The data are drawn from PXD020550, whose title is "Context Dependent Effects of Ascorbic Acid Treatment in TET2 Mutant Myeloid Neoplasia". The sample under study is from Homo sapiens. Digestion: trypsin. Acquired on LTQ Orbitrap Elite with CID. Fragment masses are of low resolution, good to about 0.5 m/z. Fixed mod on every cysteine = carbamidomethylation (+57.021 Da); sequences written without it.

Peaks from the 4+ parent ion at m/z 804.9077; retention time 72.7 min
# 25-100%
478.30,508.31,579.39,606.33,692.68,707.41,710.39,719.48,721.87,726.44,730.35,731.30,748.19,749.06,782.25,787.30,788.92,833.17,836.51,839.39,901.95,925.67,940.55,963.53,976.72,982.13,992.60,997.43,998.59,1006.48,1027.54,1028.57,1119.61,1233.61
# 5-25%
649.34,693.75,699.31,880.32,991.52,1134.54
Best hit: LLGDDPKEEEKLESHLQNLSTLM[+15.9949]APTYK as its M+1 isotope (confidence 0.40) or LLGDDPKEEEKLESHLQ[+0.9840]NLSTLM[+15.9949]APTYK (confidence 0.25) or LLGDDPKEEEKLESHLQN[+0.9840]LSTLM[+15.9949]APTYK (confidence 0.20)
Precursor neutral mass: 3215.602 Da (M+1 peak)
Peaks accounted for (top candidate): b9 or y26(3+) (997.43), y9 (1027.54), y7 (839.39), y6 (726.44), y9 iso1 (1028.57), y8 (940.55), y4 (508.31), b13(2+) (749.06), y5 (579.39)